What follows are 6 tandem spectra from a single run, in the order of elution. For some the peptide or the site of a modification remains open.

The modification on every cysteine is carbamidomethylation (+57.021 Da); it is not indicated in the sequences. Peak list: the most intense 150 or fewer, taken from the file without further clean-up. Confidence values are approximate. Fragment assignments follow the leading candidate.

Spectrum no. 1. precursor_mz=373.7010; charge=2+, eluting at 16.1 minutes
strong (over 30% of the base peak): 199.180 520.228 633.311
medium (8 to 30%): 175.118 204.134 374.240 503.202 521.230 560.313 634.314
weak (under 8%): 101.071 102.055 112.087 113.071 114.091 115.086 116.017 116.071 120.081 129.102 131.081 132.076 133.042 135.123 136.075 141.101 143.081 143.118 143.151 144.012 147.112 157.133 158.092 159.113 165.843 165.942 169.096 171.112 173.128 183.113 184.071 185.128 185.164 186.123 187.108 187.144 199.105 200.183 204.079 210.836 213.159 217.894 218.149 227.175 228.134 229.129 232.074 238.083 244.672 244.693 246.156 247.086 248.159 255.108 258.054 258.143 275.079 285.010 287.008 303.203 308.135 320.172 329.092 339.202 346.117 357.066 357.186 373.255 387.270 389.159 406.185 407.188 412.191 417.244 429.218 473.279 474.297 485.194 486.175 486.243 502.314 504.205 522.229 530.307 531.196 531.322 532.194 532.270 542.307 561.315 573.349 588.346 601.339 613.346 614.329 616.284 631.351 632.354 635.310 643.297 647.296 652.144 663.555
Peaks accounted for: y1+ (175.118); y2+ (246.156); y6+ (633.311); b2+ (171.112); b3+ (228.134); y1-NH3+ (158.092); y2-NH3+ (229.129); y6-NH3+ (616.284); a2+ (143.118); imm(R-NH3) (112.087); y6+ M+1 (634.314)
Best candidate: LGGWSAR
Reliability: likely
Other possibilities: none in contention

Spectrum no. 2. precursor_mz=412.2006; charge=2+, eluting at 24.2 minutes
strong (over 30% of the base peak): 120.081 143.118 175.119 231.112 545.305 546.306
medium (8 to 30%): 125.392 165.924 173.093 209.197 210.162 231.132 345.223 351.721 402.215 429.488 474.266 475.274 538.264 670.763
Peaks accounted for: nothing assigned
Best candidate: no peptide assigned

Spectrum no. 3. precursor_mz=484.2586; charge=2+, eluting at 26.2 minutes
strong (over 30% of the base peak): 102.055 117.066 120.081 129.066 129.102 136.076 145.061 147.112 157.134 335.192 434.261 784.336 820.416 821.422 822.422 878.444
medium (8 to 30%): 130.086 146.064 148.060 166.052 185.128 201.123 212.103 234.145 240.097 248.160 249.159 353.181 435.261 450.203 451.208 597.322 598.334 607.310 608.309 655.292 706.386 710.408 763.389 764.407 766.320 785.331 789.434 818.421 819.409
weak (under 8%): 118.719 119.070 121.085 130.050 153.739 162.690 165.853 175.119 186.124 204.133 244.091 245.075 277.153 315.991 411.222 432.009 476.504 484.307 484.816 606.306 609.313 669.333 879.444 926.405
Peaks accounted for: y1+ (147.112); y2+ (234.145); y3+ (335.192); y4+ (434.261); y5+ (597.322); y6+ (710.408); y1-H2O+ (129.102); y1-NH3+ (130.086); y7-NH3++ (411.222); b2-H2O+ (240.097); b3-H2O+ (353.181); a1+ (102.055); imm(Y) (136.076); y4+ M+1 (435.261)
Best candidate: EQLYVTSK
Reliability: near certain
Other possibilities: none in contention
Monoisotopic mass: 966.5022 Da
Explained intensity: 28%
Cleavages seen: 6 of 7

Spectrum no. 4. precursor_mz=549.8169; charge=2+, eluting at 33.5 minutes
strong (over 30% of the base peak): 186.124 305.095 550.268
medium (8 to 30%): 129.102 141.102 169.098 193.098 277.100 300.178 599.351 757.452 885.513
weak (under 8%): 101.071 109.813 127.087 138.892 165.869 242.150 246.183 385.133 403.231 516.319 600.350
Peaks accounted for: y3+ (403.231); y4+ (516.319); y6+ (757.452); y7+ (885.513); y1-H2O+ (129.102); a2+ (186.124); imm(Q) (101.071)
Best candidate: NVQLQLQQK
Reliability: very likely
Other possibilities: none in contention
Monoisotopic mass: 1097.6193 Da
Explained intensity: 29%
Cleavages seen: 4 of 8

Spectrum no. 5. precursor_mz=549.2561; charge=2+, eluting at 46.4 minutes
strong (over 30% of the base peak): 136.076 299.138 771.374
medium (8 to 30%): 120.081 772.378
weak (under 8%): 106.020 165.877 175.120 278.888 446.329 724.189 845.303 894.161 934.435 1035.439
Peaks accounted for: y1+ (175.120); y7+ (771.374); y8+ (934.435); a2+ (299.138); imm(F) (120.081); imm(Y) (136.076); y7+ M+1 (772.378)
Best candidate: YYGYTGAFR
Reliability: likely
Other possibilities: none in contention

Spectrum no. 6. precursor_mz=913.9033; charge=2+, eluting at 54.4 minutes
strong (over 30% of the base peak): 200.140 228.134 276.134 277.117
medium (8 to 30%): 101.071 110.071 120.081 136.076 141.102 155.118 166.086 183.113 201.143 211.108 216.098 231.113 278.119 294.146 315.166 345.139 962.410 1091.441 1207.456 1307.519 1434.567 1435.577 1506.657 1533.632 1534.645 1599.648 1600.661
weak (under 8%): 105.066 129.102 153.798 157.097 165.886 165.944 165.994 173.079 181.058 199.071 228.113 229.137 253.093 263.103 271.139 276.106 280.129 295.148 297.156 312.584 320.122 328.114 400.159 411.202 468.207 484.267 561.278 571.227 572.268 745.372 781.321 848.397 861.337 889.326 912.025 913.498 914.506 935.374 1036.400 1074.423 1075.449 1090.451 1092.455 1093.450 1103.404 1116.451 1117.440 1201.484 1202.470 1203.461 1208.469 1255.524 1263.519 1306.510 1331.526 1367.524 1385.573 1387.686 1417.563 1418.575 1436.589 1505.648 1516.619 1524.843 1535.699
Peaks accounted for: nothing assigned
Best candidate: not identified

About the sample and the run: Sample: Bacillus amyloliquefaciens. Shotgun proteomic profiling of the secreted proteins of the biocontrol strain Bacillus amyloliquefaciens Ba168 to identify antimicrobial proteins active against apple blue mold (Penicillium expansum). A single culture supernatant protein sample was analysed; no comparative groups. Conditions of this sample: strain: Ba168 (CGMCC 6462); material: culture supernatant proteins; medium: inorganic nitrogen medium (glucose, ammonium sulfate); time: 72 h; extract: ammonium sulfate precipitate, tryptic digest. The enzyme used for digestion was trypsin. For these measurements the instrument was Q Exactive.